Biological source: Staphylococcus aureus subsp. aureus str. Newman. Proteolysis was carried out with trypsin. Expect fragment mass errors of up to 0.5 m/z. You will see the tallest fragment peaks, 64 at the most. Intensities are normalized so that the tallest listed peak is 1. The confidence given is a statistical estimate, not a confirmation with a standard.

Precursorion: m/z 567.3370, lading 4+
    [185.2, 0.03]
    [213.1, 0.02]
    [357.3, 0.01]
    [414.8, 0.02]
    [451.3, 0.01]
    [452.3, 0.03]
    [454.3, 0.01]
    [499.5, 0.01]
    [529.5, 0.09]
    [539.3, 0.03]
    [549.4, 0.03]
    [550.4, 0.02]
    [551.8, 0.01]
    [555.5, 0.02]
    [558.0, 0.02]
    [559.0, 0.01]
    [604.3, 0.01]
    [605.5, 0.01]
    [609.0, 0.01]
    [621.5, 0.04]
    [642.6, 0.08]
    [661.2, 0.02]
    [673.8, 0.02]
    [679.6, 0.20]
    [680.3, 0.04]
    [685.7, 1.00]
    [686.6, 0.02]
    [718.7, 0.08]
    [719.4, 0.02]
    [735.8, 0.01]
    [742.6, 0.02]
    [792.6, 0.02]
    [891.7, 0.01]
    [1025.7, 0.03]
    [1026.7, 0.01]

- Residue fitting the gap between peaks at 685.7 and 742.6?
  That is a gap of 56.9, so it matches glycine (G) (residue mass 57.0).

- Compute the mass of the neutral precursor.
  First m/z − 1.00728, then × 4: 2265.319 Da.

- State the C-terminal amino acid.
  Lysine, symbol K.

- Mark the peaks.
  685.7 = y6 | 742.6 = y7 +G | 529.5 = y10^2 +GEE | 621.5 = y12^2 +IA | 642.6 = y18^3 | 718.7 = y20^3 +VE | 213.1 = b2 +LV | 1025.7 = b9 | 555.5 = y5-17 | 679.6 = y19-18^3 | 185.2 = a2 | 686.6 = y6 isotope | 1026.7 = b9 isotope

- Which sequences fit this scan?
  LVETLKLDLIAGEEGLSKPIK - firm

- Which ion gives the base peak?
  Peak at m/z 685.7, assigned y6: the last 6 residues (LSKPIK), charge 1+.

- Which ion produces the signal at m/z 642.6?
  The peak at m/z 642.6 belongs to y18^3, i.e. the last 18 residues (TLKLDLIAGEEGLSKPIK), charge 3+.

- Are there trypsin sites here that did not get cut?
  1 missed, following K6.